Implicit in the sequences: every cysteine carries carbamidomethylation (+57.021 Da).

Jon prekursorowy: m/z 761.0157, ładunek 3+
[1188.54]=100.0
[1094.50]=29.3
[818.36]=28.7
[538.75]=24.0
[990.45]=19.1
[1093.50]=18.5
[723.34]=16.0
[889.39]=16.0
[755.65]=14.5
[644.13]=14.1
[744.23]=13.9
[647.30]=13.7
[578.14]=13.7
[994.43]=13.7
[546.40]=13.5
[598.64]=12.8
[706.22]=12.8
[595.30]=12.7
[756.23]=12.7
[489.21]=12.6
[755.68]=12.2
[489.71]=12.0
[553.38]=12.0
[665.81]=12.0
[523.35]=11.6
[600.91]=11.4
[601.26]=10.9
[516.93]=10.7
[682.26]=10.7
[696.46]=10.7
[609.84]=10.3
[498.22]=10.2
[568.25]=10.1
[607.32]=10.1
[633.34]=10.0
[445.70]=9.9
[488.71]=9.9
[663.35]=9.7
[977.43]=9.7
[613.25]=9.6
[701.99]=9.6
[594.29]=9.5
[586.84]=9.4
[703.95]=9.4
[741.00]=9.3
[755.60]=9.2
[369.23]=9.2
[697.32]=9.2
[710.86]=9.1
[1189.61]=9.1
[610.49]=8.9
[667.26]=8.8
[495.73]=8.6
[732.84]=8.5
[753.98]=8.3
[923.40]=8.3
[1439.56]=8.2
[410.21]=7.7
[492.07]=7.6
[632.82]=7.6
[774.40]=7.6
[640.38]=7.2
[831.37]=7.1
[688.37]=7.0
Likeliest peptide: RYWEEETVPTTAGAS[Phospho]PGPPR [90%]
Modified residues: phosphorylation on S15 | Molecular formula: C97H146N27O35P | Error: +1.8 ppm | Bond coverage: 5 of 19 | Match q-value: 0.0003 | Stretches of unproven order: R1-T7, P9-T10, G13-R20
Peak labels:
b7-H2O^2+	488.71
y10^2+	495.73
y7-H3PO4	663.35
b12-H2O^2+	723.34
y8	818.36
y9	889.39
y10	990.45
b7	994.43
b8	1093.50
y12	1188.54

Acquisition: Derived from Homo sapiens. Recorded for this sample: strain: HEK293T; material: cell lysate; extract: TiO2 phosphopeptide enrichment. The peptides result from digestion with trypsin.